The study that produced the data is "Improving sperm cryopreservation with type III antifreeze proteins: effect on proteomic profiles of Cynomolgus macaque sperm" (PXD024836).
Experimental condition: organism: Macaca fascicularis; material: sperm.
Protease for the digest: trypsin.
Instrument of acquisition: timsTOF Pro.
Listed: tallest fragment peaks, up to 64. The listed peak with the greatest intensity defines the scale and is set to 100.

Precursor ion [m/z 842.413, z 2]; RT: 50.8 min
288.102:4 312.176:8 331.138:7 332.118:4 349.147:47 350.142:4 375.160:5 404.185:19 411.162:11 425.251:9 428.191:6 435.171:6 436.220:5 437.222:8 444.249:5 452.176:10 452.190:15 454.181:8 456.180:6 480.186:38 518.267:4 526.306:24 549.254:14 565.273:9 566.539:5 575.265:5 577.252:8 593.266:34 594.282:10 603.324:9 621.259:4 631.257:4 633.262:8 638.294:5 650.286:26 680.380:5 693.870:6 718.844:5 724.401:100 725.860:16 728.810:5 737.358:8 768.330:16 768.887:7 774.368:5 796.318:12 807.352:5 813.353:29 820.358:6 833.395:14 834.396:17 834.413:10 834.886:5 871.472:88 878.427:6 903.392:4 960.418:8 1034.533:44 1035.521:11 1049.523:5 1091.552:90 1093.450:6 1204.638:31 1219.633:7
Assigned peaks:
m/z 312.176: y2
m/z 331.138: b3-H2O
m/z 332.118: b3-NH3
m/z 349.147: b3
m/z 452.190: a4
m/z 480.186: b4
m/z 526.306: y4
m/z 565.273: a5
m/z 575.265: b5-H2O
m/z 593.266: b5
m/z 633.262: b6-NH3
m/z 650.286: b6
m/z 724.401: y6
m/z 796.318: b7-NH3
m/z 813.353: b7
m/z 871.472: y7
m/z 960.418: b8
m/z 1034.533: y8
m/z 1091.552: y9
m/z 1204.638: y10
Candidate: FSNMLGYFPTTIHR
Confidence: 0.99
Chemical formula: C78H114N20O20S
Calculated mass: 1682.8239 Da
Explained intensity: 65%